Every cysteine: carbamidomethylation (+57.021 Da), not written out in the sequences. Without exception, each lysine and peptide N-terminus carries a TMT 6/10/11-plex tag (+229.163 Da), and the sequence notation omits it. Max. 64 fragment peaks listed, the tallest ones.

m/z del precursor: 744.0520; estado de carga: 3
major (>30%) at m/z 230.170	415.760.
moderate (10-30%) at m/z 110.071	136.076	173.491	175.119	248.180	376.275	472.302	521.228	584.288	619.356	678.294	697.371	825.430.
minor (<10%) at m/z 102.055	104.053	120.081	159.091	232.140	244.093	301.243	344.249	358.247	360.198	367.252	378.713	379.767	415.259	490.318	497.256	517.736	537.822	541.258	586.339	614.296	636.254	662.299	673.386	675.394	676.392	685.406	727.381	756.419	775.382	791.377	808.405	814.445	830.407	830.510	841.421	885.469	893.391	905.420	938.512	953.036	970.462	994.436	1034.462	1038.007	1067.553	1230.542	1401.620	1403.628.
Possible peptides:
* ENLVEAESMIEHENK | 90%
Mods: only the fixed ones | Formula: C89[13C]8H158N22[15N]2O33S | Error: -0.5 ppm | Taxon: Sus scrofa | Observed mass: 2229.134 Da
Explained peaks: {"y1 +K": 376.28, "y2 +N": 490.32, "y3 +E": 619.36, "y4 +H": 756.42, "y4(2+)": 378.71, "y5 +E": 885.47, "b3 +ENL": 586.34, "b4 +V": 685.41, "b5 +E": 814.45, "imm E": 102.06, "imm M": 104.05, "imm H": 110.07, "whole tag": 230.17}
Probable co-eluting peptide: M[Oxidation]EGDLNEMEIQLSHANR/3 at m/z 744.69, with y1 175.12, y3 360.20, y4 497.26, y5 584.29, b4 678.29, y6 697.37, b5 791.38, y7 825.43, b6 905.42, y8 938.51, b7 1034.46, y9 1067.55

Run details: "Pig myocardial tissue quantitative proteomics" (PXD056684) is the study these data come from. The sample was obtained from Sus scrofa domesticus. Sample conditions: strain: Large White; material: myocardial tissue. Cleaved with trypsin. MS2 spectra: HCD, acquired on Orbitrap Fusion.